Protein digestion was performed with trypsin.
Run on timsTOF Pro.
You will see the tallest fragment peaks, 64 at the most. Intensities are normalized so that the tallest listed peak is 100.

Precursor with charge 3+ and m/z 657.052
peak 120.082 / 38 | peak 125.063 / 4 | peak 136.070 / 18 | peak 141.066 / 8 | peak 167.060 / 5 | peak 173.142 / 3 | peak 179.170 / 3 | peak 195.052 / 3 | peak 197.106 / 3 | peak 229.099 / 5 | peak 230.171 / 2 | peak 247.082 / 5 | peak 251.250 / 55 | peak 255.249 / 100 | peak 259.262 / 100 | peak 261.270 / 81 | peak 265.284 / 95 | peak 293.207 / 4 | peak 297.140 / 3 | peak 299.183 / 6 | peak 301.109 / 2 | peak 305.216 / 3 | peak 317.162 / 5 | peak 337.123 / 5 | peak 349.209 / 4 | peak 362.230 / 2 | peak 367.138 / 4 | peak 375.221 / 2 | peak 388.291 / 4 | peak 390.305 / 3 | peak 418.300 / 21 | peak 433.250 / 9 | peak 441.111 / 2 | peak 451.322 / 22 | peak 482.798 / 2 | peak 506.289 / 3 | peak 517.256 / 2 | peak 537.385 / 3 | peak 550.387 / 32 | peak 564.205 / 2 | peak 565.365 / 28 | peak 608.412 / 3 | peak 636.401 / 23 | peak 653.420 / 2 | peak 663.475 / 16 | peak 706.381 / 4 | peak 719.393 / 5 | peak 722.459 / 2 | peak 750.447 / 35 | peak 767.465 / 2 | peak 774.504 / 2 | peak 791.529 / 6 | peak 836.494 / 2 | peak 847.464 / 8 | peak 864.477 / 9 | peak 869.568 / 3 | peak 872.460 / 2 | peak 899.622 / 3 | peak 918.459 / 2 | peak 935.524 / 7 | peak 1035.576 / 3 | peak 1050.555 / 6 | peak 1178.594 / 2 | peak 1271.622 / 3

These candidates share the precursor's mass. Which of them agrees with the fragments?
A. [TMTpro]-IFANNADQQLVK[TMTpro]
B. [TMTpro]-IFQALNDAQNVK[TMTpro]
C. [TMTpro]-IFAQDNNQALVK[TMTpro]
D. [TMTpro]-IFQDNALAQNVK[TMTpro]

Best fit: A

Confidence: 0.99
Fragment annotation: y1 at 451.322, y2 at 550.387, y3 at 663.475, y4 at 791.529, b1 at 418.300, b2 at 565.365, b3 at 636.401, b4 at 750.447, b5 at 864.477, b6 at 935.524, b7 at 1050.555, b8 at 1178.594, y4-17 at 774.504, b5-17 at 847.464, a1 at 390.305, a3 at 608.412, a5 at 836.494, imm. F at 120.082, tag ion at 305.216